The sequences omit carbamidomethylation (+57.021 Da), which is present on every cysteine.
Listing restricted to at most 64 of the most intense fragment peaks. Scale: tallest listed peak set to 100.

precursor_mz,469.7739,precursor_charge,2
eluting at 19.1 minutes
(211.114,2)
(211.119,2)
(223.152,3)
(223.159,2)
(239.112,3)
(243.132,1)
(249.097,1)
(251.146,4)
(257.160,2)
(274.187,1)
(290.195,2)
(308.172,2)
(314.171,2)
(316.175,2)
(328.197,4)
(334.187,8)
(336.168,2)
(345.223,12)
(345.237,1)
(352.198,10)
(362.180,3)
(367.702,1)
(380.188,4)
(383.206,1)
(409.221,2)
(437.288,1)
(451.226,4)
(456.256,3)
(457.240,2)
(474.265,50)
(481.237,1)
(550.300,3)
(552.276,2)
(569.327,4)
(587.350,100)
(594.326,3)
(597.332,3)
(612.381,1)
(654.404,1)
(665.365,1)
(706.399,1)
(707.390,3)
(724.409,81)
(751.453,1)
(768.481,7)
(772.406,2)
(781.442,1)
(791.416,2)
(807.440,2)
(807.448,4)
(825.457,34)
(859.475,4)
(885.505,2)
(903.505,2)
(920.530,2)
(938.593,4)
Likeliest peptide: LTHLEAVR (prob. 99%)
Chemical formula: C41H71N13O12
Mass error: -1.3 ppm
Intensity explained: 80%
Protein: Deoxyguanosinetriphosphate triphosphohydrolase-like protein (CCNA_02087, B8GX62)
Taxon: Caulobacter vibrioides
Stretches of unproven order: V7-R8
Peak labels:
(211.114,2) ?
(211.119,2) internal TH-CO
(223.152,3) ?
(223.159,2) ?
(239.112,3) internal TH
(243.132,1) internal LE
(249.097,1) ?
(251.146,4) ?
(257.160,2) y(2)-NH3
(274.187,1) y(2)
(290.195,2) ?
(308.172,2) ?
(314.171,2) internal LEA
(316.175,2) ?
(328.197,4) y(3)-NH3
(334.187,8) b(3)-H2O
(336.168,2) ?
(345.223,12) y(3)
(345.237,1) ?
(352.198,10) b(3)
(362.180,3) ?
(367.702,1) ?
(380.188,4) ?
(383.206,1) ?
(409.221,2) ?
(437.288,1) ?
(451.226,4) ?
(456.256,3) y(4)-H2O
(457.240,2) y(4)-NH3
(474.265,50) y(4)
(481.237,1) internal THLE
(550.300,3) ?
(552.276,2) ?
(569.327,4) ?
(587.350,100) y(5)
(594.326,3) b(5)
(597.332,3) ?
(612.381,1) ?
(654.404,1) ?
(665.365,1) b(6)
(706.399,1) y(6)-H2O
(707.390,3) ?
(724.409,81) y(6)
(751.453,1) ?
(768.481,7) ?
(772.406,2) ?
(781.442,1) ?
(791.416,2) ?
(807.440,2) ?
(807.448,4) y(7)-H2O
(825.457,34) y(7)
(859.475,4) ?
(885.505,2) ?
(903.505,2) ?
(920.530,2) ?
(938.593,4) ?

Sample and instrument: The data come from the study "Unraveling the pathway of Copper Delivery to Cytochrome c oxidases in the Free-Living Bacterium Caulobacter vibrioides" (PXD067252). Sampled organism(s): Caulobacter vibrioides NA1000. Digestion enzyme: trypsin. The instrument was timsTOF Pro.